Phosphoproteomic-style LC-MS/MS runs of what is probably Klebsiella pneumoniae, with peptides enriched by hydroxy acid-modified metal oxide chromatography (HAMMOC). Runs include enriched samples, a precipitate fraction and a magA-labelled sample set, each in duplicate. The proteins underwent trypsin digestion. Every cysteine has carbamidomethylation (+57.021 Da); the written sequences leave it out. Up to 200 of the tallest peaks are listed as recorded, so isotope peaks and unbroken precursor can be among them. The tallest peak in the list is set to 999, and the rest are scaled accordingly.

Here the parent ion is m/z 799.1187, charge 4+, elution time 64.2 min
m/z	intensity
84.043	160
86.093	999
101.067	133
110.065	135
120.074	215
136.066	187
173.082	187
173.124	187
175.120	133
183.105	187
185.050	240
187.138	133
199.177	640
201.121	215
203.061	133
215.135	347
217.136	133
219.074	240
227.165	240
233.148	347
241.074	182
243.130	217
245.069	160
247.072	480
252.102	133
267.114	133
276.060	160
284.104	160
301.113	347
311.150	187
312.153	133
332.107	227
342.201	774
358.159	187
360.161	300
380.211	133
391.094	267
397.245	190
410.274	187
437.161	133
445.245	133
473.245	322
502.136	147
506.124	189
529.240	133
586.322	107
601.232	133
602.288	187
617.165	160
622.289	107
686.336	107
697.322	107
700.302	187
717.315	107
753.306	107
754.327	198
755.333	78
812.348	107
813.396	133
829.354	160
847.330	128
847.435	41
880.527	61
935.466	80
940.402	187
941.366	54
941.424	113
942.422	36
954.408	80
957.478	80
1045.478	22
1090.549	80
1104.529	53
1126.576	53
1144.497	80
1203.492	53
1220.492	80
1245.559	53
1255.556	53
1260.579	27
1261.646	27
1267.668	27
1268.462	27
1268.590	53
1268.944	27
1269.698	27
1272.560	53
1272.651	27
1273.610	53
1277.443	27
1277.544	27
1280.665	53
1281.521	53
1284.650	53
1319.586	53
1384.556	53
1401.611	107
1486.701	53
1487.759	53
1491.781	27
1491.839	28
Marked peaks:
y2+	233.148
y11+	1104.529
b3+	342.201
b4+	473.245
b5+	586.322
b10+	1220.492
b11+	1319.586
b17++	1045.478
y2-H2O+	215.135
b24-NH3++	1401.611
a2+	199.177
a4+	445.245
imm(E-H2O)	84.043
Peptide: LIDMLEDCDDVQEVYHNGEISDEVAATL (prob. 0.90)
Monoisotopic mass: 3192.4115 Da
Mass error: +10.7 ppm
Matched intensity: 21%
Backbone bonds with an ion: 7 of 27
Neutral mass: 3192.446 Da
Residues whose order the peaks leave open: L1-D3, E6-D10, Q12-N17, G18-A26, T27-L28